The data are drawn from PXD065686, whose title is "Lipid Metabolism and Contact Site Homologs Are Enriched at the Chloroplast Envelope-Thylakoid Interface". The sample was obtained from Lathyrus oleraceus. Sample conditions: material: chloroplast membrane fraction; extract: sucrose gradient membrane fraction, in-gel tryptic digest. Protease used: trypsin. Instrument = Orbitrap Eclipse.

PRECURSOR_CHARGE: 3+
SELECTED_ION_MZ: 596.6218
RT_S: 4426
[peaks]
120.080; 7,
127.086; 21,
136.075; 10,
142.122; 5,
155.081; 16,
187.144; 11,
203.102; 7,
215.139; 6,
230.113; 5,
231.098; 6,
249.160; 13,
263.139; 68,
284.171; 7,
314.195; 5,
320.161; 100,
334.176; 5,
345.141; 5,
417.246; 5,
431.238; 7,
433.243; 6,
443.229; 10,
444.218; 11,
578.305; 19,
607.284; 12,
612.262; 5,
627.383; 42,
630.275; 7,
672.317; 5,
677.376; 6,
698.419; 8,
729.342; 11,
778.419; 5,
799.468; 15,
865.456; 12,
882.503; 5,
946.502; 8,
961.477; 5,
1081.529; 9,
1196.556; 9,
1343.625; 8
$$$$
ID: ITTEFDSESTVFFHK
Assignment confidence: 0.99
PTMs: none | Chemical formula: C82H118N18O27 | Intensity explained: 21% | From protein: Outer envelope pore protein 37, chloroplastic (OEP37, Q4LDF9) | Position in protein: 41-55 | Organism: Pisum sativum | Neutral mass: 1786.844 Da
Explained peaks: y2 +HK 284.171, y3 +F 431.238, y4 +F 578.305, y5 +V 677.376, y6 +T 778.419, y7 +S 865.456, y9 +SE 1081.529, y10 +D 1196.556, y11 +F 1343.625, y11^2 672.317, b2 +IT 215.139, a2 187.144, immonium F 120.080